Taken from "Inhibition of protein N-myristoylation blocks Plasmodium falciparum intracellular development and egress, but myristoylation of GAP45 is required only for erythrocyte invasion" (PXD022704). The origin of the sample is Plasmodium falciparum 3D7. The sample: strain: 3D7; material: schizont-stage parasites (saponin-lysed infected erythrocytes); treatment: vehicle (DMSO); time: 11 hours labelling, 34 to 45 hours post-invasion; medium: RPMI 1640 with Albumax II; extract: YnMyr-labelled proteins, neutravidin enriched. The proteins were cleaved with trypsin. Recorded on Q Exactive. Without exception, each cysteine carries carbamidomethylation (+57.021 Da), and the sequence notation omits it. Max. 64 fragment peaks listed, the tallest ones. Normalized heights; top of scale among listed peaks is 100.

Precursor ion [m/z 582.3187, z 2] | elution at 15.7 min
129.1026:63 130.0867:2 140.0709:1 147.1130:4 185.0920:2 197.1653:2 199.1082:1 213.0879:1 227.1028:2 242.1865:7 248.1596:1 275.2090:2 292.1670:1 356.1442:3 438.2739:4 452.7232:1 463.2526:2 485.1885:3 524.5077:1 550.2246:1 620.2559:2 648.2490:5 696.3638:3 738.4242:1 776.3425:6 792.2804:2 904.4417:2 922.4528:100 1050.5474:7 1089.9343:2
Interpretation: IKPEEEYKK, 99%
Chemical formula: C53H86N12O17 | Error: -0.5 ppm
Fragment matches:
129.1026,y1-H2O
130.0867,y1-NH3
147.1130,y1
199.1082,int. PE-CO
227.1028,int. PE
242.1865,b2
275.2090,y2
292.1670,int. YK
356.1442,int. PEE
438.2739,y3
452.7232,y7-H2O(2+)
485.1885,int. PEEE
648.2490,int. PEEEY
696.3638,y5
776.3425,int. PEEEYK
904.4417,y7-H2O
922.4528,y7
1050.5474,y8